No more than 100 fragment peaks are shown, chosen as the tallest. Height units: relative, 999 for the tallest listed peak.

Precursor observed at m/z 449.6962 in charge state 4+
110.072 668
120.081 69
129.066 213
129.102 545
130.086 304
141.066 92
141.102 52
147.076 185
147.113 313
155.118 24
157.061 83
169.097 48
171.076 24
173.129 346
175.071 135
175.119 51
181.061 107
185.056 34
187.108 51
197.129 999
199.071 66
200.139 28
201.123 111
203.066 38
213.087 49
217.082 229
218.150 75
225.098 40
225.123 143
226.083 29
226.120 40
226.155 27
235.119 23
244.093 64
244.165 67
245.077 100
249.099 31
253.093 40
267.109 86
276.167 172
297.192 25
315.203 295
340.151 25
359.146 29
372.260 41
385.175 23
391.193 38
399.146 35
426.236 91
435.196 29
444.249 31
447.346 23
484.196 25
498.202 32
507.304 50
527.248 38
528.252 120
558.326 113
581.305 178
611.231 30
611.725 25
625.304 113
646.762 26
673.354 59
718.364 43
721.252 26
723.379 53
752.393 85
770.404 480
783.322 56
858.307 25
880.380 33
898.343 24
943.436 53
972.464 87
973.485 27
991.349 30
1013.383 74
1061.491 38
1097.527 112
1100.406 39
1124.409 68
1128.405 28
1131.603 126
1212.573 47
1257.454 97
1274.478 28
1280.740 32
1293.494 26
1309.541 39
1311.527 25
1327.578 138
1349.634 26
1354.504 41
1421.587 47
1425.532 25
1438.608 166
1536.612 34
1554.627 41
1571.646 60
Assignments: y1 +K (147.113) | y2 +A (218.150) | y3 +P (315.203) | y4 +E (444.249) | y5 +H (581.305) | y6 +H (718.364) | y9 +HQN (1097.527) | y11 +DD (1327.578) | y13 +DE (1571.646) | b2 +[Gln->pyro-Glu]-QL (225.123) | b3 +D (340.151) | y1-H2O (129.102) | y1-NH3 (130.086) | y2-H2O (200.139) | y2-NH3 (201.123) | y3-H2O (297.192) | y4-H2O (426.236) | y8-NH3 (943.436) | y12-H2O (1438.608) | y13-NH3 (1554.627) | a2 (197.129) | PA-CO internal (141.102) | PA internal (169.097) | DE-CO internal (217.082) | DH-CO internal (225.098) | DE internal (245.077) | HE-H2O internal (249.099) | DH internal (253.093) | HE internal (267.109) | HEPA internal (435.196) | immonium H (110.072)
Call: [Gln->pyro-Glu]-QLDEDDHQNHHEPAK 0.99
Modified residues: cyclisation to pyroglutamate on the N-terminus | Error: -0.0 ppm | Explained intensity: 53% | Bonds covered: 10 of 14 | Precursor neutral mass: 1794.756 Da

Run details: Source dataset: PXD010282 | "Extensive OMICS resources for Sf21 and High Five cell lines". The study covers Spodoptera frugiperda and Trichoplusia ni. The sample: strain: Sf21; material: cells; extract: tryptic peptides, high pH reversed-phase prefractionated; method: MaxQuant Andromeda peak list, HCD FTMS. Proteolysis was carried out with trypsin. Processing: isotope clusters collapsed and converted to charge 1; other peaks left as measured.